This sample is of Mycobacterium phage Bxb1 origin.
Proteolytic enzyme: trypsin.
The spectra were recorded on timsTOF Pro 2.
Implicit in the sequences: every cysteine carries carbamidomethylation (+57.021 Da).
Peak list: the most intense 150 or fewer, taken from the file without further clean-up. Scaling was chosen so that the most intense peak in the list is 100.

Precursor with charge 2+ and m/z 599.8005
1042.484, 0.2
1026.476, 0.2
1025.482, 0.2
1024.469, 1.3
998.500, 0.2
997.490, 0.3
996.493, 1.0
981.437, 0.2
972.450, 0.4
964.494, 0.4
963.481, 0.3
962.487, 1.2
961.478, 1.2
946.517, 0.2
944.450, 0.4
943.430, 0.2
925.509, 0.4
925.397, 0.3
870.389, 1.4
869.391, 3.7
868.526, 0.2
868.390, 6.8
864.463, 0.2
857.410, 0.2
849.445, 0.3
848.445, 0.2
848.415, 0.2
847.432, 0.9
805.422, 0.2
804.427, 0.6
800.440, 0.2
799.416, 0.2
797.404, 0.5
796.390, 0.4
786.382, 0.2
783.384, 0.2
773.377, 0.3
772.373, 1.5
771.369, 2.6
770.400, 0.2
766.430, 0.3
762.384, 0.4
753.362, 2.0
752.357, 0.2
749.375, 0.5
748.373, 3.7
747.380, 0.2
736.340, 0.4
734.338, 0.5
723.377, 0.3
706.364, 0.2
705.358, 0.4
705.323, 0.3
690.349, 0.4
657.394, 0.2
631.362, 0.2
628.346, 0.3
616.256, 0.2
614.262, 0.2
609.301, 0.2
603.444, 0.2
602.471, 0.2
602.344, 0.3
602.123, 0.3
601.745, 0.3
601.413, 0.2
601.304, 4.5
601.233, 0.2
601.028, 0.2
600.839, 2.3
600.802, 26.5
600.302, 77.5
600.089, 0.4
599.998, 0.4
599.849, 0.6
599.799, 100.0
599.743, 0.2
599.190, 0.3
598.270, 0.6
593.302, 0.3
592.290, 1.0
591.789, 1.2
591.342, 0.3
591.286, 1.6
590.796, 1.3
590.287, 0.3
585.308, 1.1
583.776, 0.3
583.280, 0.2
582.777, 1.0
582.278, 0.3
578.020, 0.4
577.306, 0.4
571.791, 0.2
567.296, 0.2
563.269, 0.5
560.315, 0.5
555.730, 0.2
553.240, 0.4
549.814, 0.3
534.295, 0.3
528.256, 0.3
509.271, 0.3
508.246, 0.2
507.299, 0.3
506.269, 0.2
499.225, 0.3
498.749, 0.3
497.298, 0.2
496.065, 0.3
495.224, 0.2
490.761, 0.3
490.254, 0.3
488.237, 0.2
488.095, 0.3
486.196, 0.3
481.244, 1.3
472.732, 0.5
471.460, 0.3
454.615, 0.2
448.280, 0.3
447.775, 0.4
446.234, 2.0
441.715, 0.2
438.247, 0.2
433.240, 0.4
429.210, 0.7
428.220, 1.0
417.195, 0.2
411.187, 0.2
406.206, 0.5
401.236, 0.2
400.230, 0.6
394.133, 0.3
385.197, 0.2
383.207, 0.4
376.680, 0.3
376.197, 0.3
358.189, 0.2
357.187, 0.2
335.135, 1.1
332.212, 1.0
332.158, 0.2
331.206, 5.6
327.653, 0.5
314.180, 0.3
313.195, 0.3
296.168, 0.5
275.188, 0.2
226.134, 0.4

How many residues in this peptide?
10 residues in total.

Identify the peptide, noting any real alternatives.
GYNVYRN[Deamidated]GVR, probability 0.99

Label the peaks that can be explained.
{"313.195": "y3-H2O", "314.180": "y3-NH3", "331.206": "y3", "332.212": "y3 13C", "335.135": "b3", "383.207": "y6^2+", "428.220": "y4-H2O", "429.210": "y4-NH3", "446.234": "y4", "481.244": "y8-NH3^2+", "585.308": "y5-NH3", "590.796": "prec-H2O^2+", "591.286": "prec-NH3^2+", "591.789": "prec-NH3^2+ 13C", "592.290": "prec-NH3^2+ 13C2", "599.799": "prec^2+", "602.344": "y5", "736.340": "b6-NH3", "748.373": "y6-NH3", "749.375": "y6-NH3 13C", "753.362": "b6", "847.432": "y7-NH3", "864.463": "y7", "868.390": "b7", "869.391": "b7 13C", "870.389": "b7 13C2", "925.397": "b8", "961.478": "y8-NH3", "962.487": "y8-NH3 13C", "1024.469": "b9", "1025.482": "b9 13C", "1026.476": "b9 13C2"}

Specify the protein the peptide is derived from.
Minor tail protein (30, Q9B091), residues 7 to 16.